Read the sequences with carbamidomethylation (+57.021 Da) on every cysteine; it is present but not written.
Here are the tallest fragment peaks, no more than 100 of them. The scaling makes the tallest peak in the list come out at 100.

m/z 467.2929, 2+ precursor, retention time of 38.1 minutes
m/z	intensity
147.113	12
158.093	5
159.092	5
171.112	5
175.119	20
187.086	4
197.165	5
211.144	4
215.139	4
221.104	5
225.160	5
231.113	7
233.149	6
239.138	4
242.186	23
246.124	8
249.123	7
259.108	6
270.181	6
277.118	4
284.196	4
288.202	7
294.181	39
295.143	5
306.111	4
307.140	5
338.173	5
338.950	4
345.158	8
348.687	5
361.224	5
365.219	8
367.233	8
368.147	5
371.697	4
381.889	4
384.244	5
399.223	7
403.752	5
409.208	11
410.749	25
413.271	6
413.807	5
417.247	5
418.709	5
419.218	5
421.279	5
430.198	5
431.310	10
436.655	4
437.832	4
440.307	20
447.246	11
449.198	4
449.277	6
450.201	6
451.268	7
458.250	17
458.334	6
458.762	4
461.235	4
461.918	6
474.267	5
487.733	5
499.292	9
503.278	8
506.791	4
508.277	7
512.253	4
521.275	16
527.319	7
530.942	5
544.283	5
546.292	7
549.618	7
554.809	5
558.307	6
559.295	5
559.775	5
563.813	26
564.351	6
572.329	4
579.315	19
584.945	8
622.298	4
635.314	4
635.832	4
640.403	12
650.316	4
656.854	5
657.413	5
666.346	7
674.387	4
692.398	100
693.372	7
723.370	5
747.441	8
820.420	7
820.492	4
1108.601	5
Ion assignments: 147.113 y1+ +K, 294.181 y2+ +F, 409.208 y3+ +D, 508.277 y4+ +V, 579.315 y5+ +A, 692.398 y6+ +L, 820.492 y7+ +K, 410.749 y7++, 242.186 b2+ +LK, 640.403 b6+, 674.387 y6-H2O+, 225.160 b2-NH3+, 284.196 internal LAV, 399.223 internal LAVD
Candidates:
1) LKLAVDFK [99%]
Modifications: none
Matched intensity: 33%
Cleavages seen: 7 of 7
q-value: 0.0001
Protein's organism: Toxoplasma gondii
Order not fixed by the main ion series: none

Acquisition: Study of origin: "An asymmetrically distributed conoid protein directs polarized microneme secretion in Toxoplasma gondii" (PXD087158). Taxonomy: Toxoplasma gondii ME49. Sample conditions: extract: streptavidin enrichment of biotinylated proteins, in-gel tryptic digest. The digestion used trypsin.